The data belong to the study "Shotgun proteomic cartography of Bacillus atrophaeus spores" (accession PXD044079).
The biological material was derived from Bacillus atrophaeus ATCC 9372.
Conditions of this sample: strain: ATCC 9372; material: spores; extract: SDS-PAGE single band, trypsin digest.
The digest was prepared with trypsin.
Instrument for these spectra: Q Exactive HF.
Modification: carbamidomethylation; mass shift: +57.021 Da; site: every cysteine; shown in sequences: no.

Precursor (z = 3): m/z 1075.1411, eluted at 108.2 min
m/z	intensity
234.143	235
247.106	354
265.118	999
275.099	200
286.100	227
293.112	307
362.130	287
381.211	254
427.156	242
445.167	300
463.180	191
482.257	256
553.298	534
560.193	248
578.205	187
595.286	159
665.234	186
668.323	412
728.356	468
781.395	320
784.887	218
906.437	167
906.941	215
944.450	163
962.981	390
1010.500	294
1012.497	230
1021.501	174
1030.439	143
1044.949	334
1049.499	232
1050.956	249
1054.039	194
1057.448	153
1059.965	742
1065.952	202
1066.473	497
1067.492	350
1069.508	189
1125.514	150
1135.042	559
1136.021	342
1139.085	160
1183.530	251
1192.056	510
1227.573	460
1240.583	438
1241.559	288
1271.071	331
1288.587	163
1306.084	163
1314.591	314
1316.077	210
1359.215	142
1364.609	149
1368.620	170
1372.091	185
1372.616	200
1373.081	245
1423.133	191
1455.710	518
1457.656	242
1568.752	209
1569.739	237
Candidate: EYSTDSSANN[Deamidated]GGDLGWISKDDTQLDATFSK, likely, 70%; alternatively EYSTDSSAN[Deamidated]NGGDLGWISKDDTQLDATFSK, long shot, 5%
Precursor neutral mass: 3222.401 Da
Annotated peaks under the best match:
m/z 234.143: y2
m/z 265.118: a2
m/z 275.099: b2-18
m/z 293.112: b2
m/z 362.130: b3-18
m/z 381.211: y3
m/z 463.180: b4-18
m/z 482.257: y4
m/z 553.298: y5
m/z 578.205: b5-18
m/z 665.234: b6-18
m/z 668.323: y6
m/z 728.356: y13^2
m/z 781.395: y7
m/z 784.887: y14^2
m/z 906.437: y16^2
m/z 906.941: y16^2 isotope
m/z 962.981: y17^2
m/z 1010.500: y9
m/z 1125.514: y10
m/z 1135.042: y21^2
m/z 1183.530: y22-17^2
m/z 1192.056: y22^2
m/z 1227.573: y23^2
m/z 1240.583: y11
m/z 1271.071: y24^2
m/z 1306.084: y25-17^2
m/z 1314.591: y25^2
m/z 1372.091: y26^2
m/z 1455.710: y13
m/z 1457.656: y28-17^2
m/z 1568.752: y14